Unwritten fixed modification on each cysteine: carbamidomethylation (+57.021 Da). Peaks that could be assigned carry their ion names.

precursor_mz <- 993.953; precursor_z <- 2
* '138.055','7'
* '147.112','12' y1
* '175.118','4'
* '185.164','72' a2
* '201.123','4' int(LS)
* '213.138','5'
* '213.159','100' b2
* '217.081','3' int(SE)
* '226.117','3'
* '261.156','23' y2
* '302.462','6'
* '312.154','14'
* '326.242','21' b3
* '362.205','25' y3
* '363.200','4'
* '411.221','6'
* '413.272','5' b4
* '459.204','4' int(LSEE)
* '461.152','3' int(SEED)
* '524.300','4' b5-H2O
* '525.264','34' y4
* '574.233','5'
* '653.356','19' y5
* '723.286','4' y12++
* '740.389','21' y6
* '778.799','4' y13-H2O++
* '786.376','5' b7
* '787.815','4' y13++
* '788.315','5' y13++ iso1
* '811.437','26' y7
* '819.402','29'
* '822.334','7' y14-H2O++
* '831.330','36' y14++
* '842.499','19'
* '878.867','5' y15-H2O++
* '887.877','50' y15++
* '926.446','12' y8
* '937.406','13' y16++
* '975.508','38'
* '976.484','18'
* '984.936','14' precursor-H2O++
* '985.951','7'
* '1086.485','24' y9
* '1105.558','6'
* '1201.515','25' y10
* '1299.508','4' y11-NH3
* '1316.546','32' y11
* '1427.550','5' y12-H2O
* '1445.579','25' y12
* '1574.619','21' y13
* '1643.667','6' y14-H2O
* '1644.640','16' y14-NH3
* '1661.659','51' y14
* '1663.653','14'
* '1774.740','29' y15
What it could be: {"IVLSEEDDCDASKYTNK": "firm"}
Modifications: only the fixed ones
Formula: C82H131N21O34S
Monoisotopic mass: 1985.8888 Da
Share of listed intensity explained: 81%
Backbone bonds with an ion: 16 of 16
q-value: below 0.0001
Precursor neutral mass: 1985.891 Da
Residues the ladder does not order: none

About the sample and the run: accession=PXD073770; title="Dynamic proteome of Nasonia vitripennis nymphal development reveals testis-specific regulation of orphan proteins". Sampled organism(s): Nasonia vitripennis. Proteins were subjected to digestion with trypsin. The instrument used was Q Exactive HF.